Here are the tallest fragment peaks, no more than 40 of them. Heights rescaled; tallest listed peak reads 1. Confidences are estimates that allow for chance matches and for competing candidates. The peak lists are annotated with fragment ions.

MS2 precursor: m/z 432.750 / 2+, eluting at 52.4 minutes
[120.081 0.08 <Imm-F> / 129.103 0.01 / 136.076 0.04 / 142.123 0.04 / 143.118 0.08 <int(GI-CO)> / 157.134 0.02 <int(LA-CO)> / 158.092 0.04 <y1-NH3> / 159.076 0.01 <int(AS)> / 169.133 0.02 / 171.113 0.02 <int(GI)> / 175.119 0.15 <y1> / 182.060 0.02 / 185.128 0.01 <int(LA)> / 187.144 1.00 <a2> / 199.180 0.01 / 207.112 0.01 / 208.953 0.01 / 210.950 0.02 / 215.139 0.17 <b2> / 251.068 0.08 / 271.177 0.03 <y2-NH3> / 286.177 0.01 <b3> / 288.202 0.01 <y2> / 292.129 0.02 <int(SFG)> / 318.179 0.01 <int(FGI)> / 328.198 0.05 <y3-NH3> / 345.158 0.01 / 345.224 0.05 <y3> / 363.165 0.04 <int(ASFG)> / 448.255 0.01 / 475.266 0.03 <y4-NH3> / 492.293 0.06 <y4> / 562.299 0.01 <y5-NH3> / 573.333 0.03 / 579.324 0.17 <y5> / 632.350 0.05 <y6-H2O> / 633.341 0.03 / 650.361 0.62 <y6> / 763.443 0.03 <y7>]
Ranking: {"TLASFGIR": "99%"}
Elemental formula: C39H65N11O11
Monoisotopic mass: 863.4865 Da
Matched intensity: 89%
Bonds covered: 7 of 7
From protein: SUMO-activating enzyme subunit (PTSG_06582, F2UG83)
Position in protein: 508-515
Species: Salpingoeca rosetta
Observed mass: 863.485 Da
Order not fixed by the main ion series: none

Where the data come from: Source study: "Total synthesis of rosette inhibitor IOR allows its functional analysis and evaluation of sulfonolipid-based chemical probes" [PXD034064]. The digesting enzyme was trypsin.